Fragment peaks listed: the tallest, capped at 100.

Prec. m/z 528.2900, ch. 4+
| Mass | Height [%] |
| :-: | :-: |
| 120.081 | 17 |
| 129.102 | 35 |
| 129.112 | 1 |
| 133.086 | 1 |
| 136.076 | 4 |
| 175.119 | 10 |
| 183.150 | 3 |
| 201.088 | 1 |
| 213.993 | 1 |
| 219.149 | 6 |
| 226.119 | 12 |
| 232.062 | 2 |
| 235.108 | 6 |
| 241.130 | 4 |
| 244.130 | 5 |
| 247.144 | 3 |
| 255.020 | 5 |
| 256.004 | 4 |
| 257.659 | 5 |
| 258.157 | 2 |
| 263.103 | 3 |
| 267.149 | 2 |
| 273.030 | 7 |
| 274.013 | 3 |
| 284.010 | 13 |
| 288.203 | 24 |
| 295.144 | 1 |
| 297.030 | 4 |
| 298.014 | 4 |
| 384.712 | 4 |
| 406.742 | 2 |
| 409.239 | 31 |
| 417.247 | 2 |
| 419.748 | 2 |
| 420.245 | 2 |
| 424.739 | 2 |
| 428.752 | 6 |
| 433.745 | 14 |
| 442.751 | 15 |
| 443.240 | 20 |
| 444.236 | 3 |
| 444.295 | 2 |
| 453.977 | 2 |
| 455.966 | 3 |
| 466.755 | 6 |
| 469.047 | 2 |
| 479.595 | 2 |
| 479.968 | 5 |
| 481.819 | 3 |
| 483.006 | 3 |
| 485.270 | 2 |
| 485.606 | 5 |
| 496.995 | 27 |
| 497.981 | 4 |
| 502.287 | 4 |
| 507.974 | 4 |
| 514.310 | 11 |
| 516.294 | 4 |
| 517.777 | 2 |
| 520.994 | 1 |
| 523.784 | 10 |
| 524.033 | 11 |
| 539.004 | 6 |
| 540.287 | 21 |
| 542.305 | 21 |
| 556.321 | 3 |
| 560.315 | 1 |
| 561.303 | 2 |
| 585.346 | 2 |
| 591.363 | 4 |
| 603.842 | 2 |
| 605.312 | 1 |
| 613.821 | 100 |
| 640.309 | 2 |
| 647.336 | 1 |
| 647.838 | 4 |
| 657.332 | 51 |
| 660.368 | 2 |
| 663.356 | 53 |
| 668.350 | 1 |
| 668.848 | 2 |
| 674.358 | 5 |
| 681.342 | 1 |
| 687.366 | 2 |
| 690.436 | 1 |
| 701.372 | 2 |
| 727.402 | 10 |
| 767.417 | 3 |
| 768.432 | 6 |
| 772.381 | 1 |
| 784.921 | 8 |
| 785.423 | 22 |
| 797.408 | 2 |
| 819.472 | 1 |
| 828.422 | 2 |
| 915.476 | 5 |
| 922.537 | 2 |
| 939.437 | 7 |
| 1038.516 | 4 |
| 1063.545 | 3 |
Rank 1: TRANVDKVFFDLMREIR (90%)
Elemental formula: C93H152N28O26S
Monoisotopic mass: 2109.1153 Da
Mass error: +7.4 ppm
Intensity explained: 66%
Cleavages seen: 12 of 16
Marked peaks:
120.081,Imm-F
175.119,y1
219.149,int. VF-CO
235.108,int. FD-CO
241.130,b2-NH3
244.130,int. DK
247.144,int. VF
258.157,b2
263.103,int. FD
267.149,int. FF-CO
288.203,y2
295.144,int. FF
409.239,y6++
417.247,y3
433.745,b8-H2O++
442.751,b8++
443.240,b4
466.755,y7++
485.270,y11+++
514.310,a5
523.784,p-H2O++++
524.033,p-NH3++++
540.287,y8++
542.305,b5
556.321,y4-NH3
605.312,y9-NH3++
613.821,y9++
640.309,b6-NH3
647.336,b11++
657.332,b6
663.356,y10++
687.366,y5-NH3
727.402,y11++
767.417,b7-H2O
784.921,y12++
785.423,b7
915.476,y7-NH3

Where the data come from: This one is from Homo sapiens. Proteins were digested with trypsin. The spectra were recorded with HCD fragmentation.